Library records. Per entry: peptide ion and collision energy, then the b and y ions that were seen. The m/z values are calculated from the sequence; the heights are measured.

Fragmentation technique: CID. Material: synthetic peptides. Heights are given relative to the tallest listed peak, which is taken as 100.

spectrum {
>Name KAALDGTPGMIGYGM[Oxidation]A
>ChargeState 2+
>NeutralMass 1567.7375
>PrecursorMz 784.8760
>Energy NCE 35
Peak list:
237.090 / 2 "y2+"
294.112 / 9 "y3+"
384.261 / 4 "b4+"
457.175 / 5 "y4+"
471.739 / 1 "b10++"
499.287 / 10 "b5+"
514.197 / 35 "y5+"
556.309 / 3 "b6+"
627.281 / 30 "y6+"
638.324 / 1 "b13++"
657.357 / 79 "b7+"
666.834 / 13 "b14++"
740.352 / 28 "b15++"
754.409 / 14 "b8+"
758.321 / 4 "y7+"
811.431 / 3 "b9+"
815.343 / 2 "y8+"
912.395 / 100 "y9+"
942.471 / 30 "b10+"
1013.443 / 3 "y10+"
1055.555 / 94 "b11+"
1070.464 / 10 "y11+"
1112.577 / 14 "b12+"
1185.491 / 6 "y12+"
1275.640 / 27 "b13+"
1298.576 / 4 "y13+"
1332.662 / 8 "b14+"
1369.613 / 2 "y14+"
}

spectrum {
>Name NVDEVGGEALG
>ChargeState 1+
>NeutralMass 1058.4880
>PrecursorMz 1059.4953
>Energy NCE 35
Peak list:
458.188 / 2 "b4+"
503.246 / 2 "y6+"
557.257 / 4 "b5+"
602.314 / 3 "y7+"
614.278 / 2 "b6+"
671.299 / 2 "b7+"
731.357 / 1 "y8+"
800.342 / 21 "b8+"
846.384 / 2 "y9+"
871.379 / 45 "b9+"
984.463 / 100 "b10+"
}

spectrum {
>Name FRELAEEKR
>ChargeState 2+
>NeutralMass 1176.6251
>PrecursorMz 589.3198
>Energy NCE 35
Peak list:
175.119 / 12 "y1+"
303.214 / 57 "y2+"
304.177 / 12 "b2+"
432.257 / 15 "y3+"
433.219 / 6 "b3+"
502.264 / 4 "b8++"
515.786 / 4 "y8++"
546.303 / 5 "b4+"
561.299 / 5 "y4+"
617.341 / 3 "b5+"
632.336 / 5 "y5+"
745.420 / 10 "y6+"
746.383 / 32 "b6+"
874.463 / 18 "y7+"
875.426 / 100 "b7+"
1003.521 / 55 "b8+"
}

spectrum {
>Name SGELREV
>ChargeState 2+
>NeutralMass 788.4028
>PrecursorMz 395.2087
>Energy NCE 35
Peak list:
118.086 / 12 "y1+"
145.061 / 21 "b2+"
258.661 / 9 "y4++"
274.103 / 58 "b3+"
323.182 / 73 "y5++"
336.669 / 52 "b6++"
387.187 / 61 "b4+"
403.230 / 12 "y3+"
516.314 / 100 "y4+"
645.357 / 64 "y5+"
672.331 / 76 "b6+"
}

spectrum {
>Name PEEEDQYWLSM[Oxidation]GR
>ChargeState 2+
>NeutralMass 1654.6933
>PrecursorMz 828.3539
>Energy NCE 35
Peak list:
356.145 / 20 "b3+"
379.176 / 9 "y3+"
466.208 / 66 "y4+"
485.188 / 27 "b4+"
579.292 / 72 "y5+"
600.215 / 70 "b5+"
715.306 / 4 "y11++"
728.273 / 19 "b6+"
765.371 / 100 "y6+"
779.828 / 3 "y12++"
891.337 / 30 "b7+"
928.435 / 61 "y7+"
1056.493 / 66 "y8+"
1077.416 / 26 "b8+"
1171.520 / 36 "y9+"
1190.500 / 36 "b9+"
1277.532 / 7 "b10+"
1300.563 / 20 "y10+"
1424.568 / 4 "b11+"
1429.605 / 27 "y11+"
1481.589 / 3 "b12+"
1558.648 / 3 "y12+"
}

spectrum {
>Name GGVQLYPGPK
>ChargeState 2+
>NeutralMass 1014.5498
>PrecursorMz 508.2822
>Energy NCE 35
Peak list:
214.119 / 18 "b3+"
244.166 / 2 "y2+"
301.187 / 4 "y3+"
342.177 / 19 "b4+"
398.240 / 42 "y4+"
401.727 / 56 "y7++"
451.261 / 25 "y8++"
455.261 / 60 "b5+"
479.771 / 1 "y9++"
561.303 / 100 "y5+"
618.325 / 29 "b6+"
674.387 / 67 "y6+"
715.377 / 3 "b7+"
772.399 / 4 "b8+"
802.446 / 37 "y7+"
}

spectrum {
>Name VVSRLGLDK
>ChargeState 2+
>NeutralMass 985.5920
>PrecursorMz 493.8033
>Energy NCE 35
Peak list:
147.113 / 11 "y1+"
199.144 / 13 "b2+"
216.626 / 6 "y4++"
262.140 / 14 "y2+"
278.184 / 2 "b5++"
286.176 / 2 "b3+"
351.219 / 1 "y6++"
363.237 / 2 "b7++"
375.224 / 4 "y3+"
394.735 / 28 "y7++"
420.751 / 3 "b8++"
432.245 / 13 "y4+"
442.277 / 18 "b4+"
444.269 / 56 "y8++"
545.329 / 10 "y5+"
555.361 / 10 "b5+"
612.383 / 12 "b6+"
701.430 / 7 "y6+"
725.467 / 40 "b7+"
788.462 / 100 "y7+"
840.494 / 98 "b8+"
887.531 / 12 "y8+"
}